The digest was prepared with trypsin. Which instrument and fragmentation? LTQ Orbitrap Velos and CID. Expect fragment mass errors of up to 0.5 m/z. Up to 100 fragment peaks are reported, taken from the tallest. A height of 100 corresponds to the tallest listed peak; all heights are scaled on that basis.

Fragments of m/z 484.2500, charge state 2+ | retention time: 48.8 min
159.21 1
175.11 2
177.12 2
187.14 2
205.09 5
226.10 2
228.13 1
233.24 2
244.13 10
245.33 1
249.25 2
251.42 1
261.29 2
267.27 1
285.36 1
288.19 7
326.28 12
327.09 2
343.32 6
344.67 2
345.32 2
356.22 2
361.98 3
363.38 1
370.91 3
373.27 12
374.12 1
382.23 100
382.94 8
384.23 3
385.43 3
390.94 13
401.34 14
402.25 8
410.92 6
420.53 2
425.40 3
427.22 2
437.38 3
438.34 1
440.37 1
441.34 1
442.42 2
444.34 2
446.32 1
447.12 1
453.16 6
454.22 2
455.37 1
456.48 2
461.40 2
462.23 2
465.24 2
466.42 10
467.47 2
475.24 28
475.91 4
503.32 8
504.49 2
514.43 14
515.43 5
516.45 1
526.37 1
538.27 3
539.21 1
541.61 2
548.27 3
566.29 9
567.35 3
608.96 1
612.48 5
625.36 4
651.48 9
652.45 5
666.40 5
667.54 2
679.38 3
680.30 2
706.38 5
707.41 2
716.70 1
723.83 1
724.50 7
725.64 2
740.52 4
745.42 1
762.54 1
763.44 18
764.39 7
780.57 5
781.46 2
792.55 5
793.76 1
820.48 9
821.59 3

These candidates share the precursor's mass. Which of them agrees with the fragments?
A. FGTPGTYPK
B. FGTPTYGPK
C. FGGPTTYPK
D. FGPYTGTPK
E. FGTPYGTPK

D, peptide FGPYTGTPK. Matched ions (b and y): 8 for A, 10 for B, 10 for C, 13 for D and 11 for E.

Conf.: confident
Assignments:
mz,ion
382.23,y7²⁺
475.24,precursor-H2O²⁺
763.44,y7
373.27,y7-H2O²⁺
244.13,y2
820.48,y8
566.29,b5
503.32,y5
724.50,b7
764.39,y7 13C
205.09,b2
666.40,y6
706.38,b7-H2O
821.59,y8 13C
384.23,y4-H2O
548.27,b5-H2O
567.35,b5 13C
538.27,a5
465.24,b4
707.41,b7-H2O 13C
504.49,y5 13C
725.64,b7 13C
667.54,y6 13C